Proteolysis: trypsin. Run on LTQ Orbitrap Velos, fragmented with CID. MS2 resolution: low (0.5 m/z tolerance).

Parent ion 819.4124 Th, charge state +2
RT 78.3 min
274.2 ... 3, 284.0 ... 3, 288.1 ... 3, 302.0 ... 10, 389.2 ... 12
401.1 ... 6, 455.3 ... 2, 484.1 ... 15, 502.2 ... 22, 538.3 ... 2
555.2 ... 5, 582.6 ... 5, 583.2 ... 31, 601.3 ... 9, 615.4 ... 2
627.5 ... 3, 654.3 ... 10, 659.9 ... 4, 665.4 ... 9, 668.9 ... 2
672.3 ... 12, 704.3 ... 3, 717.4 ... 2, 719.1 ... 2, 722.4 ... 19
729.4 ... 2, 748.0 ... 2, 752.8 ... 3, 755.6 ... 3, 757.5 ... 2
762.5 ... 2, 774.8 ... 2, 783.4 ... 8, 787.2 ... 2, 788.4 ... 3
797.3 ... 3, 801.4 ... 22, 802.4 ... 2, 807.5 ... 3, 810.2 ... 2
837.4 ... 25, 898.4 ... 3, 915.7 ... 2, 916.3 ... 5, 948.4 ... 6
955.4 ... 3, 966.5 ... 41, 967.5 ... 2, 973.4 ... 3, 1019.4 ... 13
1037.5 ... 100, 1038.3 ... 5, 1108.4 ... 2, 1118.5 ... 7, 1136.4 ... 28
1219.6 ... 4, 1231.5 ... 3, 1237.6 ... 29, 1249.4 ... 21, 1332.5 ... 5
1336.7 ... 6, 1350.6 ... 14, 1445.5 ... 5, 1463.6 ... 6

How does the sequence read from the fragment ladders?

Neutral mass 1636.810 Da (precursor m/z 819.4124, 2+).

The y ladder begins at 19.018 (water plus a proton) and is read from the C-terminus:
y2 288.1: +269.1 = a mass that would fit L/I + R
y3 389.2: +101.1 = T
y5 665.4: +276.2 = a mass that would fit E + F, or E + M(+15.99), or L/I + Y
y6 722.4: +57.0 = G
y7 837.4: +115.0 = D
y8 966.5: +129.1 = E
y9 1037.5: +71.0 = A
y11 1237.6: +200.1 = a mass that would fit A + E, or C + P, or L/I + S, or T + V
y12 1336.7: +99.1 = V
From the final y ion to the full peptide (MH+): 301.1 = a mass that would fit D + W

The b series is read from the N-terminus and starts from a proton (1.007):
b2 302.0: +301.0 = a mass that would fit D + W
b3 401.1: +99.1 = V
b5 601.3: +200.2 = a mass that would fit A + E, or C + P, or L/I + S, or T + V
b6 672.3: +71.0 = A
b7 801.4: +129.1 = E
b8 916.3: +114.9 = D
b9 973.4: +57.1 = G
b10 1136.4: +163.0 = Y
b11 1249.4: +113.0 = L/I
b12 1350.6: +101.2 = T
b13 1463.6: +113.0 = L/I
Difference between MH+ less water and the last b ion: 156.2 = R

Putting the steps together: <gap 301.0>V<gap 200.2>AEDGYLTLR. This is not a full sequence. L is written for L/I.

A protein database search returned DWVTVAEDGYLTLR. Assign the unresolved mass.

Gap 301.0 -> DW (301.106)
Gap 200.2 -> TV (200.116)
Peptide mass: 1636.810 Da (calculated).

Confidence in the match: 0.99
Ions assigned: 1037.5 y9; 966.5 y8; 583.2 b5-H2O; 1237.6 y11; 1136.4 b10; 837.4 y7; 502.2 b4 or y4; 801.4 b7; 1249.4 b11; 722.4 y6; 484.1 b4-H2O; 1350.6 b12; 1019.4 y9-H2O; 389.2 y3; 672.3 b6; 654.3 b6-H2O; 302.0 b2; 601.3 b5; 665.4 y5; 783.4 b7-H2O; 1463.6 b13; 948.4 y8-H2O; 1336.7 y12; 401.1 b3; 916.3 b8; 1038.3 y9 M+1; 1332.5 b12-H2O; 1219.6 y11-H2O; 973.4 b9; 1231.5 b11-H2O; 704.3 y6-H2O; 288.1 y2; 284.0 b2-H2O; 274.2 a2; 955.4 b9-H2O; 898.4 b8-H2O; 967.5 y8 M+1; 802.4 b7 M+1; 668.9 y12^2+